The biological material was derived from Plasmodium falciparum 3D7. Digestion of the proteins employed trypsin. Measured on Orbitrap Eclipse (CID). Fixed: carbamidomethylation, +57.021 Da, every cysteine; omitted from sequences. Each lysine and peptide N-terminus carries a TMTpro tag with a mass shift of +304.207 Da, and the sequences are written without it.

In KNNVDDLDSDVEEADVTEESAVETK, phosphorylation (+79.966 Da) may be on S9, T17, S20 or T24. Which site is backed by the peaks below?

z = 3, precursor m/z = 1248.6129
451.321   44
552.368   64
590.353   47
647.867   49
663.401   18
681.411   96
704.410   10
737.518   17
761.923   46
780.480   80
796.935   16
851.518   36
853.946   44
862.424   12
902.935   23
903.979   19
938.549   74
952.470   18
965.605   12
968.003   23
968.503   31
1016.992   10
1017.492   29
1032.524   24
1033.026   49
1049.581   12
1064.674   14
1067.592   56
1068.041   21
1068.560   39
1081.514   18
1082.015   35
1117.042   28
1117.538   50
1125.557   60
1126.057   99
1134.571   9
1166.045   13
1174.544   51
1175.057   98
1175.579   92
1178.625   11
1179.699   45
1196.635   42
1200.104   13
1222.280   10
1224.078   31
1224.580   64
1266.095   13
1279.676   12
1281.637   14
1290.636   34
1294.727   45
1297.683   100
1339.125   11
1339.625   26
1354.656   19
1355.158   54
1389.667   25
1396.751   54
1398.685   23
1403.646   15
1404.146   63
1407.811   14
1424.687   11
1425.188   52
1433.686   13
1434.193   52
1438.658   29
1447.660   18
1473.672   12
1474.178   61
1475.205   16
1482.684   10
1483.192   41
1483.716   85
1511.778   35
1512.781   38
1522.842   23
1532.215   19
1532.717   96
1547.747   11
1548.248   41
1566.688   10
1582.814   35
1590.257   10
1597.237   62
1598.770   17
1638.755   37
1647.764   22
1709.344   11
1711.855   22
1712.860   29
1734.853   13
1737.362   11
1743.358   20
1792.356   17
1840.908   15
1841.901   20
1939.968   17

Agreement with b15(2+) at 1174.544, y9 at 1297.683 and y10 at 1396.751 is found for S9 but not for T17. Take y6 at 938.549, y7 at 1067.592 and y9 at 1297.683: this evidence fits S9 and not S20. Ion evidence (y3 at 681.411, y4 at 780.480 and y9 at 1297.683) fits S9, not T24. The modification is located at S9, i.e. KNNVDDLDS[Phospho]DVEEADVTEESAVETK.

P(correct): 0.99
What each peak is: y1 at 451.321, y2 at 552.368, b5(2+) at 590.353, b6(2+) at 647.867, y3-H2O at 663.401, y3 at 681.411, b7(2+) at 704.410, b1 at 737.518, b8(2+) at 761.923, y4 at 780.480, y5 at 851.518, b10-H3PO4(2+) at 853.946, b10(2+) at 902.935, y6 at 938.549, b11(2+) at 952.470, b3 at 965.605, b12-H3PO4(2+) at 968.003, b12-H3PO4(2+) M+1 at 968.503, b12(2+) at 1016.992, b13-H3PO4(2+) at 1032.524, b13-H3PO4(2+) M+1 at 1033.026, y7-H2O at 1049.581, b4 at 1064.674, y7 at 1067.592, b14-H3PO4(2+) at 1068.041, b13(2+) at 1081.514, b13(2+) M+1 at 1082.015, b14(2+) at 1117.042, b14(2+) M+1 at 1117.538, b15-H3PO4(2+) at 1125.557, b15-H3PO4(2+) M+1 at 1126.057, b15(2+) at 1174.544, y8-H2O at 1178.625, b5 at 1179.699, y8 at 1196.635, b16(2+) at 1224.078, b16(2+) M+1 at 1224.580, b17-NH3(2+) at 1266.095, y9-H2O at 1279.676, b6 at 1294.727, y9 at 1297.683, b18(2+) at 1339.125, b18(2+) M+1 at 1339.625, b19-H3PO4(2+) at 1354.656, b19-H3PO4(2+) M+1 at 1355.158, y10 at 1396.751, b19(2+) at 1403.646, b7 at 1407.811, b21-H3PO4(2+) at 1433.686, b20-NH3(2+) at 1438.658, b21-H2O(2+) at 1473.672, b21-NH3(2+) at 1474.178, b21(2+) at 1482.684, y11 at 1511.778, y11 M+1 at 1512.781, b8 at 1522.842, b22(2+) at 1532.215, b23-H3PO4(2+) at 1547.747, y12 at 1582.814, b24-NH3(2+) at 1638.755, y13 at 1711.855, y13 M+1 at 1712.860, y14 at 1840.908, y14 M+1 at 1841.901, y15 at 1939.968